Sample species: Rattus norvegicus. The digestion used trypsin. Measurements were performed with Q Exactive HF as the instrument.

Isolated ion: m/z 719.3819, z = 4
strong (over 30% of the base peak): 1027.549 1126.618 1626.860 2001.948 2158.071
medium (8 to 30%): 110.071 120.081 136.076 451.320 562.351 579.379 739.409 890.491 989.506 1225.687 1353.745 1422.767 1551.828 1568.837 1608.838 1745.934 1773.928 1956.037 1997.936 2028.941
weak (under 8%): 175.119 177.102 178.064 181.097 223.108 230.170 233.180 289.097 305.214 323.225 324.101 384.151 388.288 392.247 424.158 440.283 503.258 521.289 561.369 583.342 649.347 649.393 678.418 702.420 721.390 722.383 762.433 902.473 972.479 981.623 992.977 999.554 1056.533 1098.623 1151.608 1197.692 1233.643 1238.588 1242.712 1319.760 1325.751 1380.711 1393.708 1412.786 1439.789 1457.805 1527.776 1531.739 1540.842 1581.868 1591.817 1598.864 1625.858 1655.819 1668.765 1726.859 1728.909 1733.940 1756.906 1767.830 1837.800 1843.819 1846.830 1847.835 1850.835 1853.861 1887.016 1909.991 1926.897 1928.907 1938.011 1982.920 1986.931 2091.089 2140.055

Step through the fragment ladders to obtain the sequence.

Charge 4+ and m/z 719.3819 put the neutral mass of the precursor at 2873.498 Da.

From the C-terminus, the y series, with water plus one proton (19.018) as its origin:
y1 451.320: +432.302 = K(+304.21)
y2 579.379: +128.059 = Q
y3 739.409: +160.030 = C(+57.02)
y4 902.473: +163.064 = Y
y5 989.506: +87.033 = S
Last y ion to whole peptide (MH+): 1885.00 = an unread stretch

Start at 1.007 (a proton) and follow the b series from the N-terminus:
b1 392.247: +391.240 = S with the terminal +304.21
b2 521.289: +129.042 = E
b3 649.347: +128.058 = Q
b4 762.433: +113.086 = L/I
b5 890.491: +128.058 = Q
b6 1027.549: +137.058 = H
b7 1126.618: +99.069 = V
b8 1225.687: +99.069 = V
b9 1353.745: +128.058 = Q
b11 1568.837: +215.092 = possibly N + T, or Q + S (order not shown)
b12 1625.858: +57.021 = G

b 1625.858 plus y 989.506 differs from the neutral mass plus two protons by 260.15 = possibly F + L/I (order not shown)

What the steps support is (tmtpro)-SEQLQHVVQ[215.092 Da]G[260.15 Da]SYC(cam)QK(tmtpro); they leave the rest open. L stands for leucine or isoleucine, which have the same mass.

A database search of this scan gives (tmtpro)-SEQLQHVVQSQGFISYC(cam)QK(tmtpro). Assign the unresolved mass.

215.092: SQ, 215.091 by calculation
260.15: FI, 260.152 by calculation
Total: 2873.499 Da calculated, 2873.498 Da from the precursor.

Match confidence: almost certain, 99%
Peak annotations: 451.32 = y1 | 579.38 = y2 | 739.41 = y3 | 902.47 = y4 | 989.51 = y5 | 392.25 = b1 | 521.29 = b2 | 649.35 = b3 | 762.43 = b4 | 890.49 = b5 | 1027.55 = b6 | 1126.62 = b7 | 1225.69 = b8 | 1353.75 = b9 | 1568.84 = b11 | 1625.86 = b12 | 561.37 = y2-18 | 562.35 = y2-17 | 722.38 = y3-17 | 972.48 = y5-17 | 1422.77 = b10-18 | 1608.84 = b12-17 | 999.55 = a6 | 1098.62 = a7 | 1197.69 = a8 | 1325.75 = a9 | 1540.84 = a11 | 289.10 = int C(cam)Q | 324.10 = int YC(cam) | 110.07 = H immonium | 120.08 = F immonium | 136.08 = Y immonium | 305.21 = cleaved tag